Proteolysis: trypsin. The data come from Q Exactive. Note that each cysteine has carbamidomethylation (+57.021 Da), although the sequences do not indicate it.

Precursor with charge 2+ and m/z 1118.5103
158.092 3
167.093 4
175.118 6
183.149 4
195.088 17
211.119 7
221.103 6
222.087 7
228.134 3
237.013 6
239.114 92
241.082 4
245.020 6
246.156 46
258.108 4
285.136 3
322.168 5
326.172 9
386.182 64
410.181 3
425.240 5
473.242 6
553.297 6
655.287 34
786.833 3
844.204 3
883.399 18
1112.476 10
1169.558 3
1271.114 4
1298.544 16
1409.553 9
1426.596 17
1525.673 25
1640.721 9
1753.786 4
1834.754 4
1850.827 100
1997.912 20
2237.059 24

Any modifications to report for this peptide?
Negative.

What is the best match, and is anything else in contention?
THFPLDVQWNDLDYMDAR, confident, 99%

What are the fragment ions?
175.118: y1
246.156: y2
655.287: y5
883.399: y7
1112.476: y9
1298.544: y10
1426.596: y11
1525.673: y12
1753.786: y14
1850.827: y15
1997.912: y16
239.114: b2
386.182: b3
158.092: y1-NH3
221.103: b2-H2O
211.119: a2
228.134: internal-VQ
285.136: internal-HF
326.172: internal-PLD
425.240: internal-PLDV
473.242: internal-FPLD
553.297: internal-PLDVQ

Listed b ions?
b2 and b3.